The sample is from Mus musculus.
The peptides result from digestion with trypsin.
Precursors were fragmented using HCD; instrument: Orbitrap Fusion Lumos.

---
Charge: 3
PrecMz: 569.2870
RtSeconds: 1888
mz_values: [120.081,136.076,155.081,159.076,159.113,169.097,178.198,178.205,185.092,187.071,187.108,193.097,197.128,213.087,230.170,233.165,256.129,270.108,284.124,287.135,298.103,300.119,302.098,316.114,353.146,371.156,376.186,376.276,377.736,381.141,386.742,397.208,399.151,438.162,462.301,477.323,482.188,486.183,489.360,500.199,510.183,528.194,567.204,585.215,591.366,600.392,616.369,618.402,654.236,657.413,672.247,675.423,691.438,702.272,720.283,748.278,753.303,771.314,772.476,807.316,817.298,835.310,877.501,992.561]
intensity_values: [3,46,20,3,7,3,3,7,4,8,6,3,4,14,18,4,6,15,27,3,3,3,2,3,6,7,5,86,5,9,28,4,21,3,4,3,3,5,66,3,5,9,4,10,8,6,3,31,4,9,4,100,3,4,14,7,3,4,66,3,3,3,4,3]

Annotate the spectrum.
- y1, 376.276
- y2, 489.360
- y3, 618.402
- y4, 675.423
- y5, 772.476
- y5^2+, 386.742
- y7, 992.561
- b2, 187.108
- b8, 771.314
- y3-H2O, 600.392
- y4-H2O, 657.413
- y5-H2O^2+, 377.736
- b2-H2O, 169.097
- b8-H2O, 753.303
- a2, 159.113
- int(PG), 155.081
- int(GE-CO), 159.076
- int(SP), 185.092
- int(GE), 187.071
- int(PD), 213.087
- int(PDG), 270.108
- int(PGE), 284.124
- int(GEE-H2O), 298.103
- int(SPD), 300.119
- int(DGE), 302.098
- int(GEE), 316.114
- int(PGEL), 397.208
- int(PDGE), 399.151
- int(PDGEE), 528.194
- int(PDGEEG), 585.215
- Imm-Y, 136.076
- intact tag, 230.170

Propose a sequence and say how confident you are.
- VSPDGEEGYPGELK(+229.16)	0.99

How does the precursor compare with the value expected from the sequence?
The calculated m/z is 569.2876, so the error is -1.0 ppm.